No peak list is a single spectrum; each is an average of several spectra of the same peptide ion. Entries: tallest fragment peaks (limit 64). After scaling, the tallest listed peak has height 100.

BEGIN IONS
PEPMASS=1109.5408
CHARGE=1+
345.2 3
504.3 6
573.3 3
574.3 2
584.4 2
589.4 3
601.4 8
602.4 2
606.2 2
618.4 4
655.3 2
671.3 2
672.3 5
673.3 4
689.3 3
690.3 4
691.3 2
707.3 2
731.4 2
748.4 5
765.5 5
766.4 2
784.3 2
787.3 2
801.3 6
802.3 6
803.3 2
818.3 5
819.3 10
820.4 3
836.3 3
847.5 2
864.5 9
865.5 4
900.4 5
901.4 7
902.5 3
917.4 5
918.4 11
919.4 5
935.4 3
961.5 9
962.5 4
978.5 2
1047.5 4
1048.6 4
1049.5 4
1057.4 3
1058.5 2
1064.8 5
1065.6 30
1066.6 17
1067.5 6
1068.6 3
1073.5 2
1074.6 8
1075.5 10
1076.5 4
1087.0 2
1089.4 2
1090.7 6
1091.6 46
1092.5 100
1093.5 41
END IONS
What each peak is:
y7: 864.5
y5-NH3: 601.4
y8-NH3: 961.5
prec-H2O: 1091.6
prec-NH3: 1092.5
y5-NH3 13C: 602.4
y7 13C: 865.5
y8-NH3 13C: 962.5
Peptide candidates: {"MNVFNTEVR": "confident, 99%"}
Theoretical neutral mass: 1108.5335 Da
Protein: Sarcoplasmic/endoplasmic reticulum calcium ATPase 1 (Atp2a1, Q64578)
Location: 452-460
Organism: Rattus norvegicus
Order not shown by the fragments: M1-N2, V3-R9

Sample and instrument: Sample organism: Rattus norvegicus. How were the ions fragmented? By CID. MS2 resolution: low (0.5 m/z tolerance).